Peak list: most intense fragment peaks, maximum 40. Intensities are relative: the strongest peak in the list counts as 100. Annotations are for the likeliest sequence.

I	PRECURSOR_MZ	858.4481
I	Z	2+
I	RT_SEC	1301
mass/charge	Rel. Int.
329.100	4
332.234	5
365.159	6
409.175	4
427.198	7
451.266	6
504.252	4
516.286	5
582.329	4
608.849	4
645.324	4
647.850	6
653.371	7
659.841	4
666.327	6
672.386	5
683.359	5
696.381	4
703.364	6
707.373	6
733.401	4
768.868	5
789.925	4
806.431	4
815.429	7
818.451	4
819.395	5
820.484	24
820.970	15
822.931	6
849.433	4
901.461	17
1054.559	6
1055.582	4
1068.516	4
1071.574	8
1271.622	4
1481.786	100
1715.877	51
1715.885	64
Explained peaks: y14 (1481.786), precursor (1715.885), y8 (901.461), y10 (1071.574), b8 (815.429), y10-NH3 (1054.559), y15(2+) (822.931), y3 (332.234), b5 (516.286), b6 (645.324), precursor-H2O(2+) (849.433)
Proposed sequence: AYPLAEGLPEDIDKGK
Confidence: good, 90%
Molecular formula: C77H122N18O26
Cleavages seen: 6 of 15
Taxon: Plasmodium berghei
Observed mass: 1714.882 Da
Stretches of unproven order: P3-A5, G7-L8, P9-D13, K14-K16

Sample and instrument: Protease used: trypsin. What were the spectra measured on? timsTOF Pro.